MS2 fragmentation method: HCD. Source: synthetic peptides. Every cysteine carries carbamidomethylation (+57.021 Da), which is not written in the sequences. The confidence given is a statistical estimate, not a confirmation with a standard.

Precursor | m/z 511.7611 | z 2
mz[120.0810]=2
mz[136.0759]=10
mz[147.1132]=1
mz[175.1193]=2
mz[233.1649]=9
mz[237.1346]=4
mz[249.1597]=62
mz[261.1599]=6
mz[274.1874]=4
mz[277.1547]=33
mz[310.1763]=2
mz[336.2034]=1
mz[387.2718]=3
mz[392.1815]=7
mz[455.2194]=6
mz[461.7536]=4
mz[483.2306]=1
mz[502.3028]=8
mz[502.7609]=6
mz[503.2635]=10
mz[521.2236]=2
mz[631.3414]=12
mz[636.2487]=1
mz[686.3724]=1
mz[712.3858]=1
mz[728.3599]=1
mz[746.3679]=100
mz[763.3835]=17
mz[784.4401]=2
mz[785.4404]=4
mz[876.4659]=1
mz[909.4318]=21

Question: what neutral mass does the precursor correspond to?
The calculation (m/z − 1.00728) × 2 returns 1021.508 Da.

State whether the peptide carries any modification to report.
No.

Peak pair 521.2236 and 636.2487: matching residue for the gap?
Measured gap 115.0251 versus residue mass 115.0269: a match to aspartate (D).

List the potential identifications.
* LYDEDIVR	firm

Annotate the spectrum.
175.1193 (y1), 274.1874 (y2), 387.2718 (y3), 502.3028 (y4), 631.3414 (y5), 746.3679 (y6), 909.4318 (y7), 455.2194 (y7++), 277.1547 (b2), 392.1815 (b3), 521.2236 (b4), 636.2487 (b5), 728.3599 (y6-H2O), 249.1597 (a2), 502.7609 (p-H2O++), 136.0759 (immonium Y)

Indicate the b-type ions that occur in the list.
b2, b3, b4 and b5.